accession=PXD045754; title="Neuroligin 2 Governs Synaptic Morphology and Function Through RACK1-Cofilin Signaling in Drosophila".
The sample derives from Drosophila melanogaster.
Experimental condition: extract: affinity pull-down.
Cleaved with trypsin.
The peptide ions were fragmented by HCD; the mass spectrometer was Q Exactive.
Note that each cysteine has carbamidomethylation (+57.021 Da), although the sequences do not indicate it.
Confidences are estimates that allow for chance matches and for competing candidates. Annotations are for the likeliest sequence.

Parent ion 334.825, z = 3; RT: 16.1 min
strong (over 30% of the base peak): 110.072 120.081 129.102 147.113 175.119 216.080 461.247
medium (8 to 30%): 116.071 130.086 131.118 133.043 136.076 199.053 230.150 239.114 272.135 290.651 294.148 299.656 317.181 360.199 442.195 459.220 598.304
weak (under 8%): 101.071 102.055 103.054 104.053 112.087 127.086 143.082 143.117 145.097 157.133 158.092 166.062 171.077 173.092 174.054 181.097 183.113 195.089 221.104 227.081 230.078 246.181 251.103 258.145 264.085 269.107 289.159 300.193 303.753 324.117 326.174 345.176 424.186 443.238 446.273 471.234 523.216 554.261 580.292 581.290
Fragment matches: 175.119 = y1, 289.159 = y2, 360.199 = y3, 461.247 = y4, 598.304 = y5, 299.656 = y5++, 158.092 = y1-NH3, 272.135 = y2-NH3, 443.238 = y4-H2O, 580.292 = y5-H2O, 290.651 = y5-H2O++, 104.053 = immonium M, 110.072 = immonium H, 112.087 = immonium R-NH3, 133.043 = immonium C(cam)
Peptide: LCMHTANR [0.99]
Mods: only the fixed ones; Formula: C39H67N15O12S2; Calculated monoisotopic mass: 1001.4535 Da; Intensity explained: 35%; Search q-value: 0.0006; Protein match: acetyl-CoA C-acyltransferase (Mtpbeta, O77466); Neutral mass: 1001.453 Da; Stretches of unproven order: L1-M3